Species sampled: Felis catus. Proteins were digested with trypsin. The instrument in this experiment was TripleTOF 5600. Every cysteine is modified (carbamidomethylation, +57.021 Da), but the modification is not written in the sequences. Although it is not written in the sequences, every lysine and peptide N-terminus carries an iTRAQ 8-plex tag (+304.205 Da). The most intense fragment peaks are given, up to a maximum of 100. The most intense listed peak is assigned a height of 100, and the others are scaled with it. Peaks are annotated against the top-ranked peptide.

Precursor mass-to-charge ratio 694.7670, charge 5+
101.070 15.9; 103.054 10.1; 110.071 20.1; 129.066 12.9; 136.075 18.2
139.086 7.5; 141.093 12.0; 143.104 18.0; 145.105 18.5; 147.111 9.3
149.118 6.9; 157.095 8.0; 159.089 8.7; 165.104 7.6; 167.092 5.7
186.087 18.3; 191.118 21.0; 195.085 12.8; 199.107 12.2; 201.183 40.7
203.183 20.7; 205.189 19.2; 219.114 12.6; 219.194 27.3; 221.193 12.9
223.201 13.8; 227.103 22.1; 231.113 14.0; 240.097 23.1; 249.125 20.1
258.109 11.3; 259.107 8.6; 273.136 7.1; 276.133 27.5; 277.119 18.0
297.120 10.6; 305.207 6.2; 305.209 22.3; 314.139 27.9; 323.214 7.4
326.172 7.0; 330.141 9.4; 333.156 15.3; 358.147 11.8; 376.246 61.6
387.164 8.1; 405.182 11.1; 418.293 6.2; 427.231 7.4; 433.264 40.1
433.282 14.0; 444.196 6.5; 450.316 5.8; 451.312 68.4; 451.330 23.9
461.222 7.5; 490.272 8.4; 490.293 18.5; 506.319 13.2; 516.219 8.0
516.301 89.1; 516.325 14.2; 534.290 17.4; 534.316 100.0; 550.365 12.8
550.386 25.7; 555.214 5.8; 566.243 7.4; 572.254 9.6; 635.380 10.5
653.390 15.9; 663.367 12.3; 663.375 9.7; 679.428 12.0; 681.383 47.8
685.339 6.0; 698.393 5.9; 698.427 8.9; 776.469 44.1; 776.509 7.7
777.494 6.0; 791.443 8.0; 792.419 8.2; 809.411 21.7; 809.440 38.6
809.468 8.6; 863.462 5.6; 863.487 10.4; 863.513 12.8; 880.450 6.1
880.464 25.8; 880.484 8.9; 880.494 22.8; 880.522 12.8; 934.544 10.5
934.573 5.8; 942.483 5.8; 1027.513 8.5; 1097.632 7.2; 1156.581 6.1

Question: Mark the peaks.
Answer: {"y1 +K": 451.31, "y2 +V": 550.39, "y3 +E": 679.43, "y4 +P": 776.47, "y5 +S": 863.51, "y6 +A": 934.54, "y7 +Y": 1097.63, "y13++": 863.49, "b1 +A": 376.25, "b2 +G": 433.26, "b3 +T": 534.32, "b4 +F": 681.38, "b5 +Q": 809.44, "b6 +A": 880.48, "b8 +FE": 1156.58, "b3-H2O": 516.30, "b4-H2O": 663.38, "b5-H2O": 791.44, "b5-NH3": 792.42, "b6-NH3": 863.46, "a3": 506.32, "a4": 653.39, "int. PEV": 326.17, "int. QFG": 333.16, "int. GHY": 358.15, "int. GQQL": 427.23, "immonium Q": 101.07, "immonium H": 110.07, "immonium Y": 136.08, "whole tag": 305.21}

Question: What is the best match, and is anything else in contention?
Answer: AGTFQAFEQFGQQLLAHGHYASPEVK (99%)

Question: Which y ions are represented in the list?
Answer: y1, y2, y3, y4, y5, y6, y7 and y13.